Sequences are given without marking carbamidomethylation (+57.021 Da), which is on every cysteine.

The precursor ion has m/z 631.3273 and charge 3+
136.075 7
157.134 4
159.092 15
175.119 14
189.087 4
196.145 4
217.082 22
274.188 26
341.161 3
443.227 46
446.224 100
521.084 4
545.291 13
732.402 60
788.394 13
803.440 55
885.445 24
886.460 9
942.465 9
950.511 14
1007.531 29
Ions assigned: 446.224 is y4, 545.291 is y5 +V, 788.394 is y7 +GW, 885.445 is y8 +P, 443.227 is y8 2+, 942.465 is y9 +G, 732.402 is b6, 803.440 is b7 +A, 950.511 is b8 +F, 1007.531 is b9 +G, 189.087 is int. TD-CO, 217.082 is int. TD, 341.161 is int. PGW, 159.092 is Imm-W
Leading candidate: RLVFTDAFGPGWVPSDK
Est. probability: 90%
Other candidates: none close
Chemical formula: C89H130N22O24
Mass error: -1.5 ppm
Share of listed intensity explained: 86%
Bonds covered: 7 of 16
Protein: Activator of Hsp90 ATPase homologue 1/2-like C-terminal domain-containing protein (PP_4554, Q88EB2)
Location: 86-102
Organism: Pseudomonas putida
Precursor neutral mass: 1890.960 Da

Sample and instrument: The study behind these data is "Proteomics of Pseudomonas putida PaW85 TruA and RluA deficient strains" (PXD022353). The sample under study is from Pseudomonas putida KT2440. Digestion protease: trypsin. These spectra were measured on LTQ Orbitrap XL.